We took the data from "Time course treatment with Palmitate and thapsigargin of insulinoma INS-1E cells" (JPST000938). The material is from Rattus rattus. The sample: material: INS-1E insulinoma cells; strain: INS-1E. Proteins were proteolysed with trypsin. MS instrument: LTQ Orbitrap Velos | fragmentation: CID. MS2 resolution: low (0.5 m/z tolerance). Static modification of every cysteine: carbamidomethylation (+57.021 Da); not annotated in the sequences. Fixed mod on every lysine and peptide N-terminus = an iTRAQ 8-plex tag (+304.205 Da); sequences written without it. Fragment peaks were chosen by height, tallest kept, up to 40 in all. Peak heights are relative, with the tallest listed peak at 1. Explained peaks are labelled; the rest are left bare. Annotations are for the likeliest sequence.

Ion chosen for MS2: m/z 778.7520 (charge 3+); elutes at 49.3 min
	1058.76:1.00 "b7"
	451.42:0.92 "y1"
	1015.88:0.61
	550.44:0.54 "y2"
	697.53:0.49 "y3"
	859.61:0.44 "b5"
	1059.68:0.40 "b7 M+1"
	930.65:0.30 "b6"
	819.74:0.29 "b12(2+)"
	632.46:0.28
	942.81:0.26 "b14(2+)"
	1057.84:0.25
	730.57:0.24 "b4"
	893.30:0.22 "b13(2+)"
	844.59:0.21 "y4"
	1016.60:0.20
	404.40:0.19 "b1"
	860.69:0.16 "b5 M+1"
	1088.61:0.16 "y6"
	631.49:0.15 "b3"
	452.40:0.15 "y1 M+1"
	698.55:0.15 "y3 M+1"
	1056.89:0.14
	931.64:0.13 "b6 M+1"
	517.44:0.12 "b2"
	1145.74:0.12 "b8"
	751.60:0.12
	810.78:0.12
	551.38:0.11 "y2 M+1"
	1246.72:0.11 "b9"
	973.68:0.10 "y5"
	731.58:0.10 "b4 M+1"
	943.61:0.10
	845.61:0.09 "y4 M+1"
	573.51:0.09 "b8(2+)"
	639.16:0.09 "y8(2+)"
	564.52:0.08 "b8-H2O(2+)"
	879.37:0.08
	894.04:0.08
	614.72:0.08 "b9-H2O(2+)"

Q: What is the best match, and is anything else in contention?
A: VLNVEAQSTDEM[Oxidation]FVK (firm, 99%)